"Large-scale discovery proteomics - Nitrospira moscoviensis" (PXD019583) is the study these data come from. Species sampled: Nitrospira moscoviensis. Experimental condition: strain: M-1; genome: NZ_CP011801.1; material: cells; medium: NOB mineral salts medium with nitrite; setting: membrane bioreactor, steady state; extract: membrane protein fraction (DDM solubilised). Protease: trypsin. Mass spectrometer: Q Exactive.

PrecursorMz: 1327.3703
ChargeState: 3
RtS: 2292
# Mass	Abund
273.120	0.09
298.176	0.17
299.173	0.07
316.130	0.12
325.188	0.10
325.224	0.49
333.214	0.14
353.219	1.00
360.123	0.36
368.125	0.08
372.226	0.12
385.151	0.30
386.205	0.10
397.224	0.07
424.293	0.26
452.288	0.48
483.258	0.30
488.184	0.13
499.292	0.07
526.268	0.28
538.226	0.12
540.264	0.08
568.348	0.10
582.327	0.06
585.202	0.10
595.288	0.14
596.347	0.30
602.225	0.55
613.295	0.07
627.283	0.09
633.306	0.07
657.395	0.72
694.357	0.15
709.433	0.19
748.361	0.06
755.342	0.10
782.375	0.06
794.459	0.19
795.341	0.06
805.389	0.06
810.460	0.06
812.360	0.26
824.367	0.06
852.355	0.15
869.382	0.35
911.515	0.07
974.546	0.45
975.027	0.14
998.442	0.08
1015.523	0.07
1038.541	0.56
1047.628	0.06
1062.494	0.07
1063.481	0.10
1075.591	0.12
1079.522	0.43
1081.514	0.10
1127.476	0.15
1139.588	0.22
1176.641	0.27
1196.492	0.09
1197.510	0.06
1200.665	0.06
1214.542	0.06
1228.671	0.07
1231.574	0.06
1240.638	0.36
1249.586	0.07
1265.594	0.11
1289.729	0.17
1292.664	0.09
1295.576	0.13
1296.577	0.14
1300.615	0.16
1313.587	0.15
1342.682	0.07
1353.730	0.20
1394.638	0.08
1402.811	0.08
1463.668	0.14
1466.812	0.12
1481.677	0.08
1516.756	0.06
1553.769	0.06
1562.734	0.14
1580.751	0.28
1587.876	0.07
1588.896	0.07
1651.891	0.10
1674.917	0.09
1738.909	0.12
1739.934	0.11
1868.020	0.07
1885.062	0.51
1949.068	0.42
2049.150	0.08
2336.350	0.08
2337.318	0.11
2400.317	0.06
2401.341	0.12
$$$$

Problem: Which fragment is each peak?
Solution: 353.219 int VPGV | 657.395 y6 | 1038.541 y9 | 602.225 int PM[+15.9949]DGAN | 1885.062 y18-CH4SO | 452.288 int PGVVV | 974.546 y9-CH4SO | 1079.522 b11 | 1949.068 y18 | 360.123 int PM[+15.9949]D | 1240.638 y11 | 869.382 b9 | 483.258 int PLSGQ | 526.268 int PIWE | 1580.751 b15 | 1176.641 y11-CH4SO | 1139.588 y10 | 1353.730 y12 | 794.459 y7 | 1289.729 y12-CH4SO | 298.176 int PLS | 852.355 b9-NH3 | 1562.734 b15-H2O | 333.214 y3 | 1463.668 b14-H2O | 975.027 y18^2 | 488.184 int PM[+15.9949]DGA | 2401.341 y23+i | 1738.909 y16 | 1466.812 y13 | 1075.591 y10-CH4SO | 1265.594 b12 | 755.342 b8 | 1651.891 y15 | 386.205 int LSGQ | 325.188 int NPI | 273.120 int SGQ | 1674.917 y16-CH4SO | 627.283 b6 | 1481.677 b14 | 1402.811 y13-CH4SO | 2336.350 y23-CH4SO | 1394.638 b13 | 613.295 int PIWES | 1062.494 b11-NH3 | 1015.523 b11-CH4SO | 299.173 int GQL | 397.224 int PIW | 805.389 b9-CH4SO | 1200.665 y23^2 | 2400.317 y23 | 1516.756 b15-CH4SO

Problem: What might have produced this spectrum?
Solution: GPIPM[+15.9949]DGANPIWESVPGVVVPLSGQLITTPM[+15.9949]HPNISVK
Probability: 0.99

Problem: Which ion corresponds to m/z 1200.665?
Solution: m/z 1200.665, ion y23^2, the last 23 residues (PGVVVPLSGQLITTPMHPNISVK), charge 2+.

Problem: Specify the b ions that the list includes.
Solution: b6, b8, b9, b11, b12, b13, b14 and b15.

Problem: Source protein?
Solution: Putative Nitrite oxidoreductase, membrane subunit (NITMOv2_3624, A0A0K2GGE5), residues 48 to 85.